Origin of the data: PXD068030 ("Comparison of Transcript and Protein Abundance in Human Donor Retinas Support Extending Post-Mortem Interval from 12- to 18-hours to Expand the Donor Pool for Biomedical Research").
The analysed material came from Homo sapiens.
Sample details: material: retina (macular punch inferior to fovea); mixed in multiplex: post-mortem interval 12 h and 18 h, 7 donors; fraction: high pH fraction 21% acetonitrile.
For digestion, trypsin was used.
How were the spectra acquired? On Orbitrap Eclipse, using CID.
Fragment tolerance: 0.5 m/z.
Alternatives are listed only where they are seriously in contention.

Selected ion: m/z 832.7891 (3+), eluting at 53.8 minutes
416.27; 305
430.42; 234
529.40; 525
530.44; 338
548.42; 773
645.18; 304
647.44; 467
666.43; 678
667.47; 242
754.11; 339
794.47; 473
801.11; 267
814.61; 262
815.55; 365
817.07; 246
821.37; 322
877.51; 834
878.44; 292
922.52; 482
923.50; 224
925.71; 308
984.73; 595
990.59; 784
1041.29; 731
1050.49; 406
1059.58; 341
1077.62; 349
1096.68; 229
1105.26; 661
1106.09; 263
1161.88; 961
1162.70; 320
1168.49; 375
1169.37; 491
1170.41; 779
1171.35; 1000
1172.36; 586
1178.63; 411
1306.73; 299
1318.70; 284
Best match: [TMTpro]-VQDTEISLQQQQQHLQLR
Probability correct: 99%
Competing matches: nothing close
PTMs: a TMTpro tag on the N-terminus; Calculated monoisotopic mass: 2495.3417 Da; Mass error: +1.5 ppm; Intensity explained: 61%; Backbone bonds with an ion: 14 of 17; Source protein: Nesprin-2 (SYNE2, Q8WXH0); Protein's organism: Homo sapiens; Residues whose order the peaks leave open: V1-D3, T4-E5
Annotation:
416.27; 305 (y3)
430.42; 234 (n/a)
529.40; 525 (y4)
530.44; 338 (n/a)
548.42; 773 (n/a)
645.18; 304 (n/a)
647.44; 467 (b3)
666.43; 678 (y5)
667.47; 242 (y5 isotope)
754.11; 339 (y12 2+)
794.47; 473 (y6)
801.11; 267 (n/a)
814.61; 262 (n/a)
815.55; 365 (n/a)
817.07; 246 (n/a)
821.37; 322 (n/a)
877.51; 834 (b5)
878.44; 292 (b5 isotope)
922.52; 482 (y7)
923.50; 224 (y7 isotope)
925.71; 308 (y15 2+)
984.73; 595 (b14 2+)
990.59; 784 (b6)
1041.29; 731 (b15 2+)
1050.49; 406 (y8)
1059.58; 341 (b7-H2O)
1077.62; 349 (b7)
1096.68; 229 (n/a)
1105.26; 661 (b16 2+)
1106.09; 263 (n/a)
1161.88; 961 (b17 2+)
1162.70; 320 (n/a)
1168.49; 375 (n/a)
1169.37; 491 (n/a)
1170.41; 779 (n/a)
1171.35; 1000 (n/a)
1172.36; 586 (n/a)
1178.63; 411 (y9)
1306.73; 299 (y10)
1318.70; 284 (b9)